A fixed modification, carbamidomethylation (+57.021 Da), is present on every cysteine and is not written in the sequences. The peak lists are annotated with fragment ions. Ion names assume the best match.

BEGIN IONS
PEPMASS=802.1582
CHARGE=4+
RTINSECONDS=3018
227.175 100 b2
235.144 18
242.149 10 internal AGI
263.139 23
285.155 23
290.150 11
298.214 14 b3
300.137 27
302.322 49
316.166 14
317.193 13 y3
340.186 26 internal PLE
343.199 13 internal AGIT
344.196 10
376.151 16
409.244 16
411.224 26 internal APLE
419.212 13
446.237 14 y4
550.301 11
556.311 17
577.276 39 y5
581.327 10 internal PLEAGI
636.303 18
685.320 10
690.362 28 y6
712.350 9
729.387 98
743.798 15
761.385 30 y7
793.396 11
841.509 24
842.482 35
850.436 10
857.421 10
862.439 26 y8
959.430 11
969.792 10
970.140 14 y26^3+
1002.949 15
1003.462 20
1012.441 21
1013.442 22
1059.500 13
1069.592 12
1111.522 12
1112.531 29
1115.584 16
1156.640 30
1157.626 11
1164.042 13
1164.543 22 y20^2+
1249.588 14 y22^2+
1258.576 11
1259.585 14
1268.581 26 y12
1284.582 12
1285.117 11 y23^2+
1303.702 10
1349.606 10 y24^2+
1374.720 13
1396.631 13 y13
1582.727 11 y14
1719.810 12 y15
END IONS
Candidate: ILAPLEAGITTN[Deamidated]YKHWQGGEYTALMEAAR
Estimated confidence: 65%
Not ruled out: ILAPLEAGITTNYKHWQGGEYTALMEAAR at M+1 [25%]
The 1 Da shift has two readings: isotope or deamidation.
Measured neutral mass: 3204.604 Da

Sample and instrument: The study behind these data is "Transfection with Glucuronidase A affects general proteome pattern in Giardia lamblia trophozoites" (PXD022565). This sample is of Giardia duodenalis assemblage B origin. Conditions of this sample: strain: WBC6; material: trophozoites; genotype: wild type (untransfected); medium: modified TYI-S-33. enzyme=trypsin. MS instrument: Q Exactive HF | fragmentation: HCD.